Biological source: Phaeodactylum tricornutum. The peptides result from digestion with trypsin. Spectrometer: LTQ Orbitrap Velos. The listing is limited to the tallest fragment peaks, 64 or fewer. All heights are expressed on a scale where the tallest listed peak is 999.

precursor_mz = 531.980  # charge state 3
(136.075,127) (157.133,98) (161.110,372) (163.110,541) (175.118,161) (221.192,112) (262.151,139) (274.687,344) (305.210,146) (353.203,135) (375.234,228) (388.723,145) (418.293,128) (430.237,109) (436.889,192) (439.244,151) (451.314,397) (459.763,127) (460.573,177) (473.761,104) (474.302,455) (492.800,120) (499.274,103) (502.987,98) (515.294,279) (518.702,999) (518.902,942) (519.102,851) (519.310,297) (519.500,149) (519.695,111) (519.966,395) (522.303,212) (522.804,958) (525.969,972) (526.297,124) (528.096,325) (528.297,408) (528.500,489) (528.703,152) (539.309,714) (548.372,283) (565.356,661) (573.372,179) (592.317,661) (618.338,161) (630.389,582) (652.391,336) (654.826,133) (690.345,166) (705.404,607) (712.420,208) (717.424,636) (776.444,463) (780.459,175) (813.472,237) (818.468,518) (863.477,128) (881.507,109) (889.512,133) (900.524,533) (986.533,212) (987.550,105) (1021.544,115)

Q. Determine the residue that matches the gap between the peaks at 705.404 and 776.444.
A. Gap of 71.040 observed, consistent with residue mass 71.037 for alanine (A).

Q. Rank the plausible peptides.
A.
* [+304.2054]-TGQ[+0.9840]LATSGVVLSR	0.95

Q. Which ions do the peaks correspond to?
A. 175.12 y1, 262.15 y2, 375.23 y3, 474.30 y4, 573.37 y5, 630.39 y6, 717.42 y7, 818.47 y8, 889.51 y9, 592.32 b3, 705.40 b4, 776.44 b5, 1021.54 b8, 492.80 y10-H2O²⁺, 525.97 p-H2O³⁺, 526.30 p-NH3³⁺, 305.21 tag ion